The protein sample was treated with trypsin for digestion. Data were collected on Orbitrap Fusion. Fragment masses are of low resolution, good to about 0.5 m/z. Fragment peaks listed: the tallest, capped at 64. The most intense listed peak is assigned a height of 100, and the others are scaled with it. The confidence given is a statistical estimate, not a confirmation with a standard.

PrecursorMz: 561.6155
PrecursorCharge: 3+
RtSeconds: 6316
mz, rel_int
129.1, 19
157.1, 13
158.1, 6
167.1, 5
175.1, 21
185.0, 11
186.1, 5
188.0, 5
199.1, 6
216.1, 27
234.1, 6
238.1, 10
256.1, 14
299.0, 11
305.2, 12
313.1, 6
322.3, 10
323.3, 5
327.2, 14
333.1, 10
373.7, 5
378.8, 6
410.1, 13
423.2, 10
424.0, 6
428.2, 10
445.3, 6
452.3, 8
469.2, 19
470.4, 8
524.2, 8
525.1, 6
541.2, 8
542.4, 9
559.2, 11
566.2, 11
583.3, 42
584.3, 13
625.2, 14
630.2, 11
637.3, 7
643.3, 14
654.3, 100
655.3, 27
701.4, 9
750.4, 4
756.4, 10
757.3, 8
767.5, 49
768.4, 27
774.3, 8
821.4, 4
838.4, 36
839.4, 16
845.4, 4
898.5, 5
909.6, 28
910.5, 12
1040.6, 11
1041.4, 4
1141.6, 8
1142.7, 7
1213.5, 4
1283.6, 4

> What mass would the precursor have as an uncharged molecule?
It is 1681.825 Da, since (m/z − 1.00728) × 3 gives that value.

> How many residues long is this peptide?
Residues: 16.

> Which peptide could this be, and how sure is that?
{"TNPSAATMAALANFFR": 0.99}

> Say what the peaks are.
y1 (175.1), y2 (322.3), y3 (469.2), y4 (583.3), y5 (654.3), y6 (767.5), y7 (838.4), y8 (909.6), y9 (1040.6), y10 (1141.6), y12 (1283.6), b2 (216.1), b3 (313.1), b7 (643.3), b8 (774.3), b9 (845.4), b9^2 (423.2), y2-NH3 (305.2), y3-NH3 (452.3), y4-NH3 (566.2), y5-NH3 (637.3), y6-NH3 (750.4), y7-NH3 (821.4), b2-NH3 (199.1), b6-H2O (524.2), b7-H2O (625.2), b8-H2O (756.4), b8-H2O^2 (378.8), b10-H2O (898.5), a2 (188.0), y1-H2O or b3^2 (157.1), y4 iso1 (584.3), y5 iso1 (655.3), y6 iso1 (768.4), y7 iso1 (839.4), y8 iso1 (910.5), y9 iso1 (1041.4), y10 iso1 (1142.7)

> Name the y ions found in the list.
y1, y2, y3, y4, y5, y6, y7, y8, y9, y10 and y12.

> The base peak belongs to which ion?
m/z 654.3, ion y5, the last 5 residues (ANFFR), charge 1+.